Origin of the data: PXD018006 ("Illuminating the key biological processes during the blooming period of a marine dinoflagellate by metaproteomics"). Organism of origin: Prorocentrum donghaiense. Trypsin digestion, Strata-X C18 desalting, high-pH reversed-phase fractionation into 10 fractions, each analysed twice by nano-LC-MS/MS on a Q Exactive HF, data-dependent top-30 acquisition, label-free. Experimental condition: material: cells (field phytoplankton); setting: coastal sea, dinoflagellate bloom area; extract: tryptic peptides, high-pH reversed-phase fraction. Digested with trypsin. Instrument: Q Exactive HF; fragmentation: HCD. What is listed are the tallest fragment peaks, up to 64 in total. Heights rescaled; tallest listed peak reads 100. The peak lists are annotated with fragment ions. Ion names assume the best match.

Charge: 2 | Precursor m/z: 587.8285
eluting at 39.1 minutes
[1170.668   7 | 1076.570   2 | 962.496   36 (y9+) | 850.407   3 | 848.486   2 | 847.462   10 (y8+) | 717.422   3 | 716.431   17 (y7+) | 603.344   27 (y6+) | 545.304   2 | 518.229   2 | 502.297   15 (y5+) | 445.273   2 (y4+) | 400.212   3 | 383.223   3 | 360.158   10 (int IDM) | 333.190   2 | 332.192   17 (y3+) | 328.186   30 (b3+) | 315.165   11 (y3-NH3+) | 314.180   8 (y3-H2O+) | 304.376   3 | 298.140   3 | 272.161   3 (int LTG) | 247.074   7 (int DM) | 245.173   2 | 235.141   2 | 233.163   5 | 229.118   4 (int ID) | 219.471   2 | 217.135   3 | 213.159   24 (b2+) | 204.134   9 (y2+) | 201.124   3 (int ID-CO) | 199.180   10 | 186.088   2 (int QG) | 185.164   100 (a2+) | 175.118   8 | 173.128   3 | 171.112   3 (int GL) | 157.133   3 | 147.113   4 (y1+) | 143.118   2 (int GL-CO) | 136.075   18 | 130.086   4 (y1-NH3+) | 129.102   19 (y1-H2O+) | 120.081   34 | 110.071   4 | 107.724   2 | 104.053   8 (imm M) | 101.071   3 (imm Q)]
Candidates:
* VIDMLTGLQGK 0.99
Elemental formula: C51H91N13O16S; Share of listed intensity explained: 74%; Backbone bonds with an ion: 9 of 10; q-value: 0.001; Protein match: Uncharacterized protein (PCOR1329_LOCUS31352, A0ABN9SPE9); Residues: 77-87; Stretches of unproven order: V1-I2